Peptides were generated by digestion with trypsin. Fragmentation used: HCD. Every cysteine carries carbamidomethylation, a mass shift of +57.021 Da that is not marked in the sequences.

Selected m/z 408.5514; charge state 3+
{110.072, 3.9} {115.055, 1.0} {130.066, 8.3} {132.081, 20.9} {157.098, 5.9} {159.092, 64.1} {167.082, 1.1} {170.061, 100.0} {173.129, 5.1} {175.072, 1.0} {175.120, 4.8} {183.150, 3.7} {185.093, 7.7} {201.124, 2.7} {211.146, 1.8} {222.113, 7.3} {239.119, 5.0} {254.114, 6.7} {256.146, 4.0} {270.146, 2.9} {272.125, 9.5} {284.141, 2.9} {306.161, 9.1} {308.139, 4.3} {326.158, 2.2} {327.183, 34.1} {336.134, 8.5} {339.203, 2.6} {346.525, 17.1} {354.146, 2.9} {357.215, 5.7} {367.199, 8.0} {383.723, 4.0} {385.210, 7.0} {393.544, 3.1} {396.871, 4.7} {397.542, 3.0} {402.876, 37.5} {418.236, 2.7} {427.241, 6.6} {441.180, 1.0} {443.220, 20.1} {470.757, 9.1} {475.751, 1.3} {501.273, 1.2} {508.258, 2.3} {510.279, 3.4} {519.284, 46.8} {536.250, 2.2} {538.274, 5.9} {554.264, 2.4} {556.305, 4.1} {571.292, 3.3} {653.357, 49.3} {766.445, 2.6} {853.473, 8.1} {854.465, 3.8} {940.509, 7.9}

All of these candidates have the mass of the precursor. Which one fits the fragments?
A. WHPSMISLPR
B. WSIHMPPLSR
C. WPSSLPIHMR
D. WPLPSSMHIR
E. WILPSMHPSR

Choice C (WPSSLPIHMR). How many b and y ions match? 2 for A, 2 for B, 16 for C, 6 for D and 2 for E.

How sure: near certain
Labelled peaks: imm(H) (110.07) | internal-PS-CO (157.10) | imm(W) (159.09) | internal-PS-H2O (167.08) | internal-SL-CO (173.13) | internal-SS (175.07) | y1 (175.12) | internal-LP-CO (183.15) | internal-PS (185.09) | internal-SL (201.12) | internal-LP (211.15) | y3(2+) (222.11) | internal-PSS-H2O (254.11) | a2 (256.15) | y4-NH3(2+) (270.15) | internal-PSS (272.13) | b2 (284.14) | y2 (306.16) | y5(2+) (327.18) | y9(3+) (346.53) | y6(2+) (383.72) | internal-PSSL (385.21) | p-NH3(3+) (402.88) | y7-H2O(2+) (418.24) | y7(2+) (427.24) | y3 (443.22) | y8(2+) (470.76) | y9-H2O(2+) (510.28) | y9(2+) (519.28) | y4 (556.31) | b5 (571.29) | y5 (653.36) | y6 (766.45) | y7 (853.47) | y8 (940.51)